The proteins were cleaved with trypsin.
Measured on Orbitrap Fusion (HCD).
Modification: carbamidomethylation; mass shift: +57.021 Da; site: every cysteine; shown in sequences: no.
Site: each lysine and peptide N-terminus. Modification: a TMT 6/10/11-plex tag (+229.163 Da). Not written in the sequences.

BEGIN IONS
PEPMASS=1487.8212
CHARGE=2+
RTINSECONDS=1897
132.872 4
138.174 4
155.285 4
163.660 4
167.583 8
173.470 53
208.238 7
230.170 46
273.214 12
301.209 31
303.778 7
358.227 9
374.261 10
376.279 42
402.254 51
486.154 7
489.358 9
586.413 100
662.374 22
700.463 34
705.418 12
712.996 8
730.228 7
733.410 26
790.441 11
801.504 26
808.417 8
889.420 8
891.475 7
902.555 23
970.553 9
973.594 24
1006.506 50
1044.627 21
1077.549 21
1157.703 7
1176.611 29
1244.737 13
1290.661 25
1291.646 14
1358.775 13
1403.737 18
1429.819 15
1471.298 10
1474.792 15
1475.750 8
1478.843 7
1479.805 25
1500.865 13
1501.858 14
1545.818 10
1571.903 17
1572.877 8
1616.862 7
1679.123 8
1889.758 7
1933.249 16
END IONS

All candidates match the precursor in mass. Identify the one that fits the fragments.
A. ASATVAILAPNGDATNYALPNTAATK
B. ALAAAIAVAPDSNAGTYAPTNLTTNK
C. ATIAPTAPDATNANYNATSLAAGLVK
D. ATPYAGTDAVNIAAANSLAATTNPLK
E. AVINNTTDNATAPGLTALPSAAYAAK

D (ATPYAGTDAVNIAAANSLAATTNPLK).

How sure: 0.99
Annotation: y(1) at 376.279 | y(2) at 489.358 | y(3) at 586.413 | y(4) at 700.463 | y(5) at 801.504 | y(6) at 902.555 | y(7) at 973.594 | y(8) at 1044.627 | y(9) at 1157.703 | y(10) at 1244.737 | y(11) at 1358.775 | y(12) at 1429.819 | y(13) at 1500.865 | y(14) at 1571.903 | b(1) at 301.209 | b(2) at 402.254 | b(4) at 662.374 | b(5) at 733.410 | b(6) at 790.441 | b(7) at 891.475 | b(8) at 1006.506 | b(9) at 1077.549 | b(10) at 1176.611 | b(11) at 1290.661 | b(12) at 1403.737 | b(13) at 1474.792 | b(14) at 1545.818 | b(15) at 1616.862 | a(1) at 273.214 | a(2) at 374.261 | a(5) at 705.418 | whole tag at 230.170 | y(13) 13C at 1501.858